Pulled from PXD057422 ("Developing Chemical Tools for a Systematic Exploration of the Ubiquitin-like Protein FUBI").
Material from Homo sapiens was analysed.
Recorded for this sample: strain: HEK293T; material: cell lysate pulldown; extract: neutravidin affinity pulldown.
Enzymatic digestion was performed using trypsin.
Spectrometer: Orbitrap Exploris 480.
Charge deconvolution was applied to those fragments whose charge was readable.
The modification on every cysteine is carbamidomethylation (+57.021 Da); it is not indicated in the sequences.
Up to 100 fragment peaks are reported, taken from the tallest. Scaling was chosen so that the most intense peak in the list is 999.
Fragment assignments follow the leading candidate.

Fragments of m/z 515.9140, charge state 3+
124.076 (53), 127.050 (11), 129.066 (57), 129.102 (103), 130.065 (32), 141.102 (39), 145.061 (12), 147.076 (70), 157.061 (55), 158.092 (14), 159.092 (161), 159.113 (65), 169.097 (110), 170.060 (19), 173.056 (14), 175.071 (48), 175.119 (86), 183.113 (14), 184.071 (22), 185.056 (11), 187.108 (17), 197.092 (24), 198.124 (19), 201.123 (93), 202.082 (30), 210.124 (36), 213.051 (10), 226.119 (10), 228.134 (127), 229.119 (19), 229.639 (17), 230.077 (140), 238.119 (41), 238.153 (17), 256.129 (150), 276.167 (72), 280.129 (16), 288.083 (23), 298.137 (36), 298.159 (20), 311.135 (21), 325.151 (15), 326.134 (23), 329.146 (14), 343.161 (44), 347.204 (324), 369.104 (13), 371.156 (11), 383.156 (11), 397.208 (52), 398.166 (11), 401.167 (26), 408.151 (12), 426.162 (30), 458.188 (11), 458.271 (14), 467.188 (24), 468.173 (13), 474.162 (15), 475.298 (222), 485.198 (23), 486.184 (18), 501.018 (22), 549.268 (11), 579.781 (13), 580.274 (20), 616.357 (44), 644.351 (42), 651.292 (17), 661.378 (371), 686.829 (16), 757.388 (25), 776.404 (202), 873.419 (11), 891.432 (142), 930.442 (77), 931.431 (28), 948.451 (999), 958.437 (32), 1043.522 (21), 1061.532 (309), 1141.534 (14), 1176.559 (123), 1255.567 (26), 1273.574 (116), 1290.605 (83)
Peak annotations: 175.12 y1 +R, 276.17 y2 +T, 347.20 y3 +A, 475.30 y4 +K, 238.15 y4++, 661.38 y5 +W, 776.40 y6 +D, 891.43 y7 +D, 948.45 y8 +G, 1061.53 y9 +I, 579.78 y10++ +D(-18.01), 175.07 b2 +SS, 485.20 b5 +VND(-18.01), 158.09 y1-NH3, 458.27 y4-NH3, 229.64 y4-NH3++, 644.35 y5-NH3, 873.42 y7-H2O, 930.44 y8-H2O, 931.43 y8-NH3, 1043.52 y9-H2O, 1141.53 y10-NH3, 1255.57 y11-NH3, 157.06 b2-H2O, 256.13 b3-H2O, 371.16 b4-NH3, 467.19 b5-H2O, 468.17 b5-NH3, 580.27 b6-H2O, 147.08 a2, 145.06 int(GD-CO), 159.11 int(SV-CO), 169.10 int(SV-H2O), 173.06 int(GD), 187.11 int(SV), 288.08 int(GDD), 311.14 int(VND(-18.01)), 325.15 int(ND(-18.01)I), 383.16 int(D(-18.01)IGD), 398.17 int(SVND(-18.01)), 401.17 int(IGDD), 474.16 int(GDDW), 159.09 imm W
Peptide call: SSVND(-18.01)IGDDWKATR
Reliability: likely, 65%
Alternative assignments: SS(-18.01)VNDIGDDWKATR [long shot, 10%]; S(-18.01)SVNDIGDDWKATR [long shot, 10%]; anything else [long shot, 15%]
Too few site-determining ions to place the modification firmly.
Protein match: Avidin (AVD, P02701)
Location: 125-138
Organism: Gallus gallus
Observed mass: 1544.720 Da